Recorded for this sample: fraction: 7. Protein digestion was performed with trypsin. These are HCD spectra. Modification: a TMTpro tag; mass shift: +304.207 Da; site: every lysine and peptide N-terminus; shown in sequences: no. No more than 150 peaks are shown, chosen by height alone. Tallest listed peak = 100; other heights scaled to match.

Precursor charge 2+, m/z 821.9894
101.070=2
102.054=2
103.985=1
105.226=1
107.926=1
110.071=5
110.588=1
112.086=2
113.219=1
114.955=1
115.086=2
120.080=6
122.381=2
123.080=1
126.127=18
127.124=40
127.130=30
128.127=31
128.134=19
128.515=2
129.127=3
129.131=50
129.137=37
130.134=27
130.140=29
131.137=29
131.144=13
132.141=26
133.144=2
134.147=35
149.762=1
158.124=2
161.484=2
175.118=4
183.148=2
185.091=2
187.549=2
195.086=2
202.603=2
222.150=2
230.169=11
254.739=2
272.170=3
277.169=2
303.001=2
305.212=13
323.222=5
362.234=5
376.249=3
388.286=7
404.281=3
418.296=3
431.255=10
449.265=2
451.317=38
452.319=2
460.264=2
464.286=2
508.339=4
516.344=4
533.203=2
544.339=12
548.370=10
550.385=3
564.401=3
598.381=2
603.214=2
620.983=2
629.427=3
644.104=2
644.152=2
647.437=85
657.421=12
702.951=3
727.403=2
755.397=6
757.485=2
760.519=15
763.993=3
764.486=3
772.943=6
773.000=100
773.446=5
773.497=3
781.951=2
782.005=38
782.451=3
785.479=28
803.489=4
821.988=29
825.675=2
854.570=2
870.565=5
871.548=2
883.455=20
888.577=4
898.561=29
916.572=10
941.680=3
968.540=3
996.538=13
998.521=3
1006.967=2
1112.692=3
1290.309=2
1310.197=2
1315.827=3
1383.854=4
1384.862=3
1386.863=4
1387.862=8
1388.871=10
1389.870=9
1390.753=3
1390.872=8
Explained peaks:
451.317 → y1 +K
550.385 → y2 +V
647.437 → y3 +P
760.519 → y4 +I
888.577 → y5 +Q
362.234 → b1 +G
755.397 → b4 +S(+79.97)LL
883.455 → b5 +Q
996.538 → b6 +I
629.427 → y3-H2O
871.548 → y5-NH3
431.255 → b2-H3PO4
544.339 → b3-H3PO4
657.421 → b4-H3PO4
785.479 → b5-H3PO4
898.561 → b6-H3PO4
727.403 → a4
968.540 → a6
773.000 → parent-H3PO4^2
821.988 → parent^2
101.070 → Q immonium
305.212 → intact tag
126.127 → reporter
127.124 → reporter
127.130 → reporter
128.127 → reporter
128.134 → reporter
129.127 → reporter
129.131 → reporter
129.137 → reporter
130.134 → reporter
130.140 → reporter
131.137 → reporter
131.144 → reporter
132.141 → reporter
133.144 → reporter
134.147 → reporter
452.319 → y1 isotope
773.497 → parent-H3PO4^2 isotope
Matches:
#1 GS(+79.97)LLQIPVK, possible
Measured neutral mass: 1641.964 Da